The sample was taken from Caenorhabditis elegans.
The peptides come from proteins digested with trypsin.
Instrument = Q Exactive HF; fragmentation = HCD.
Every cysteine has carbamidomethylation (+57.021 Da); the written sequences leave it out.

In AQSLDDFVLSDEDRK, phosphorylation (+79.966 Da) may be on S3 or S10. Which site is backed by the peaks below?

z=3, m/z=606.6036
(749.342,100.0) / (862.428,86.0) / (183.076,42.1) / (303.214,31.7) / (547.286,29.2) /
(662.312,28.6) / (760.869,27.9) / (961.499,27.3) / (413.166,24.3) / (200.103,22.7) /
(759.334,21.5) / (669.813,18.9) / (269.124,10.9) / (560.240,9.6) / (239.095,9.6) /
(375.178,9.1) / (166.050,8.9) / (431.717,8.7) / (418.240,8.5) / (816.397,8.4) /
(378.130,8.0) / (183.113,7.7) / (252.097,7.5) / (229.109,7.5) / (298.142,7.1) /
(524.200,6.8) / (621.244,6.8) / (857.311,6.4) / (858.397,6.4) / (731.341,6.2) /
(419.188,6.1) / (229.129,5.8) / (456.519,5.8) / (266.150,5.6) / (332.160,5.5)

A modification at S3 accounts for y6 at 749.342, y7 at 862.428 and y8 at 961.499, whereas one at S10 does not. It sits on S3: AQS[Phospho]LDDFVLSDEDRK.

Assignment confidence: firm
Labelled peaks: 183.076 -> b2-NH3, 200.103 -> b2, 269.124 -> b3-H3PO4, 303.214 -> y2, 375.178 -> y6++, 378.130 -> internal DDF, 418.240 -> y3, 431.717 -> y7++, 547.286 -> y4, 662.312 -> y5, 669.813 -> y11++, 749.342 -> y6, 759.334 -> b7-H3PO4, 760.869 -> y13-H3PO4++, 857.311 -> b7, 858.397 -> b8-H3PO4, 862.428 -> y7, 961.499 -> y8